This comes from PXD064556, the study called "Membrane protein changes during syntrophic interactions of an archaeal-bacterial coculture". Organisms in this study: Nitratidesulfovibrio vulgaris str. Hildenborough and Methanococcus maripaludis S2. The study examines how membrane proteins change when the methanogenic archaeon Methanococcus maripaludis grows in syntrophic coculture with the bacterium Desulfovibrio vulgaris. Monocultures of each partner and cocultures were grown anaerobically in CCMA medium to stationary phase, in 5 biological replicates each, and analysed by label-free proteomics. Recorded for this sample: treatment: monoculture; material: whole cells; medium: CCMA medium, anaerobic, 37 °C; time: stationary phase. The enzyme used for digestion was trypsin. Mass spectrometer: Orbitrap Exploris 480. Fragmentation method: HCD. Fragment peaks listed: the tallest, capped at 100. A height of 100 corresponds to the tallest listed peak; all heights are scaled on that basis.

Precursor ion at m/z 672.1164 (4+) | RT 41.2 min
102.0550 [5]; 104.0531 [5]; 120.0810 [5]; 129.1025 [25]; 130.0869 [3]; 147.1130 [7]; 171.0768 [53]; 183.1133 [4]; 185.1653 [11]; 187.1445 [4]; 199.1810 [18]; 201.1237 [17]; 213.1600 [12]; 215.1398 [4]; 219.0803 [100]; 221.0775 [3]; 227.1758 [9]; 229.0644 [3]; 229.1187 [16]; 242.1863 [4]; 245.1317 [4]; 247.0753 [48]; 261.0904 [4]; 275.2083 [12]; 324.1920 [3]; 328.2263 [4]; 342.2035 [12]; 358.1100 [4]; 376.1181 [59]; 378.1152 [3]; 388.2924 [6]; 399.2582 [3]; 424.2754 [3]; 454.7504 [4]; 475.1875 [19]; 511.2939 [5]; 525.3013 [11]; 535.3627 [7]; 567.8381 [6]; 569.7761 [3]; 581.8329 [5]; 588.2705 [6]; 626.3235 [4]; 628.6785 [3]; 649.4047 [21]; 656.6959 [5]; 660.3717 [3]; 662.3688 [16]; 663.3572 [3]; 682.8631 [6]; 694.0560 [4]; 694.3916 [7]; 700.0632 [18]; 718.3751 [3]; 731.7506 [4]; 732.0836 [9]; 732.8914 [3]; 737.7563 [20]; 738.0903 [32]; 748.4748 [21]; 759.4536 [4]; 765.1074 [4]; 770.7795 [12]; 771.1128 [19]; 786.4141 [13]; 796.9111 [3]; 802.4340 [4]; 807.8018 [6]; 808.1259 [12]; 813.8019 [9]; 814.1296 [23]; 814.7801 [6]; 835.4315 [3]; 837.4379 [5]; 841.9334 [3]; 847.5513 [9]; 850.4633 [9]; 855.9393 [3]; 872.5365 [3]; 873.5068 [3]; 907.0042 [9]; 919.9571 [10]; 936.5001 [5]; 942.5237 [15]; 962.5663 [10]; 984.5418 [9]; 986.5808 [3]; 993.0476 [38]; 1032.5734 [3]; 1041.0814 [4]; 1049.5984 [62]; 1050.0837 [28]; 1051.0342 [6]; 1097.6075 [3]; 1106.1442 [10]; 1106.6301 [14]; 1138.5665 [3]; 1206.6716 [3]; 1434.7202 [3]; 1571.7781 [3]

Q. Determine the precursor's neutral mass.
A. The value is 2684.436 Da, the product of (m/z − 1.00728) and 4.

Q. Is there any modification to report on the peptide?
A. No, there is none to report.

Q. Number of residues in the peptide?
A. A total of 24 residues.

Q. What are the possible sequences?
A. DMEVLLTAIKHDNGVSDVVNFIKK
Confidence in the match: almost certain, 99%
Could also be: -

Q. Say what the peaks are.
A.
102.0550	immonium E
104.0531	immonium M
120.0810	immonium F
129.1025	y1-H2O
130.0869	y1-NH3
147.1130	y1
185.1653	internal-VL-CO
187.1445	internal-LT-CO
199.1810	internal-LL-CO
201.1237	internal-EV-CO
213.1600	internal-VL
215.1398	internal-LT
219.0803	a2
227.1758	internal-LL
229.0644	b2-H2O
229.1187	internal-EV
242.1863	internal-IK
247.0753	b2
261.0904	internal-ME
275.2083	y2
324.1920	internal-EVL-H2O
328.2263	internal-LLT
342.2035	internal-EVL
358.1100	b3-H2O
376.1181	b3
388.2924	y3
399.2582	internal-LLTA
424.2754	y7(2+)
475.1875	b4
525.3013	y9(2+)
535.3627	y4
588.2705	b5
628.6785	y17(3+)
649.4047	y5
660.3717	y12(2+)
662.3688	y18(3+)
700.0632	y19(3+)
737.7563	y20(3+)
738.0903	y20(3+) 13C
748.4748	y6
770.7795	y21(3+)
771.1128	y21(3+) 13C
786.4141	y14(2+)
813.8019	y22(3+)
814.1296	y22(3+) 13C
850.4633	y15(2+)
907.0042	y16(2+)
919.9571	b17(2+)
942.5237	y17(2+)
962.5663	y8
984.5418	y18-NH3(2+)
993.0476	y18(2+)
1032.5734	y9-NH3
1041.0814	y19-NH3(2+)
1049.5984	y9

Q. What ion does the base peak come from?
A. It is a2 at m/z 219.0803: the first 2 residues (DM), charge 1+, minus CO.